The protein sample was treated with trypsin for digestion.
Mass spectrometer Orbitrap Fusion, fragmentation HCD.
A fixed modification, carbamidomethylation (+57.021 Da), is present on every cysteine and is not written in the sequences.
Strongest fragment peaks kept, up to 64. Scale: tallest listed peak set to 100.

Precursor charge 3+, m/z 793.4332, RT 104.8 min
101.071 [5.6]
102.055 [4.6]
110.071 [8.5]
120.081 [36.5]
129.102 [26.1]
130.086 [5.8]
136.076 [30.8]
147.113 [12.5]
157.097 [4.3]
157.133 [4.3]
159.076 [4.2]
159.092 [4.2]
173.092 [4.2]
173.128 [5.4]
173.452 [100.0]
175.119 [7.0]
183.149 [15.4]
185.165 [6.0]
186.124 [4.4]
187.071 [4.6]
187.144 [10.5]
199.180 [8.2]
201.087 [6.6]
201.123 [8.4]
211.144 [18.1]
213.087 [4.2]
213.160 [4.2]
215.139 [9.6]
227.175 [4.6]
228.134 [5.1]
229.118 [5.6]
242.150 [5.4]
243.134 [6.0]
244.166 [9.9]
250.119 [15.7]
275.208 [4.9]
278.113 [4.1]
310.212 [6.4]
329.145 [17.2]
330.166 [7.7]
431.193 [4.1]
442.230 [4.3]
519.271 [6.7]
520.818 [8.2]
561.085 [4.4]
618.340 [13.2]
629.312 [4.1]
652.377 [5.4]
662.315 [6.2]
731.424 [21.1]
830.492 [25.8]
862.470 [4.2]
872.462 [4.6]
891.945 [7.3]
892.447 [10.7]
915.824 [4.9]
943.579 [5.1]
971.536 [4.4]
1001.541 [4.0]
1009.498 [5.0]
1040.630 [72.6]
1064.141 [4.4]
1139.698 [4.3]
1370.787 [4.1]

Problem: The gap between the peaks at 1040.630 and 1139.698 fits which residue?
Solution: The step is 99.068; valine (V) has residue mass 99.068 and matches it.

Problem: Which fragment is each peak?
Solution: y1 +R at 175.119, y4 +NVM at 519.271, y5 +V at 618.340, y6 +I at 731.424, y7 +V at 830.492, y8 +L at 943.579, y9 +P at 1040.630, y9 2+ at 520.818, y10 +V at 1139.698, b2 +AE at 201.087, b3 +Q at 329.145, b4 +I at 442.230, b6 +GY at 662.315, b9 +SFI at 1009.498, a2 at 173.092, int. VPL at 310.212, int. TEV at 330.166, Q immonium at 101.071, E immonium at 102.055, F immonium at 120.081, Y immonium at 136.076

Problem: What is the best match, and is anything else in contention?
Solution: AEQIGYSFITEVPLVIVNVMR, 0.99

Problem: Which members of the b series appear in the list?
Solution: b2, b3, b4, b6 and b9.

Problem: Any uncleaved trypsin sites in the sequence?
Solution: None.